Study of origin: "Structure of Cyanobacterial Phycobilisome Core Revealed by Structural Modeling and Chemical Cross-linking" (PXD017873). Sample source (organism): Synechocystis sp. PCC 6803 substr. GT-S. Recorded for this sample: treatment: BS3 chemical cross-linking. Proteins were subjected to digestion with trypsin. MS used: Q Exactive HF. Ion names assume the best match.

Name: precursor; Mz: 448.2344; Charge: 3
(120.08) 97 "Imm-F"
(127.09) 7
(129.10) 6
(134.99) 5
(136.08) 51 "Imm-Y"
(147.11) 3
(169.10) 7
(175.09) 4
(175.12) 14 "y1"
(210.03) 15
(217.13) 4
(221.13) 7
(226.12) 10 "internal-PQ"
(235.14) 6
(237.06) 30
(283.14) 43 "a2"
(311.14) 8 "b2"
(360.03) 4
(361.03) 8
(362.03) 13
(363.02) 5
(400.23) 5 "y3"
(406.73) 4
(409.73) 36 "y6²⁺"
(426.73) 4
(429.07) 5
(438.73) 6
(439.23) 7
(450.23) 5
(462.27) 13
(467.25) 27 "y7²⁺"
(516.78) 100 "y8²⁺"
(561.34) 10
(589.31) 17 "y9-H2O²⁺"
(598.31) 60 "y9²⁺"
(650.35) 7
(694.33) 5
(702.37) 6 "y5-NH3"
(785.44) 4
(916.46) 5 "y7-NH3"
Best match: FYVDVYRPQR
Confidence in the match: very strong
Other contenders: none
Modified residues: none
Calculated mass: 1341.6830 Da
Mass error: -1.2 ppm
Bond coverage: 6 of 9
Protein: Slr1506 protein (slr1506, P73946)
Position in protein: 276-285
Taxon: Synechocystis sp.
Observed mass: 1341.681 Da
Order taken from the database: V5-R7, P8-Q9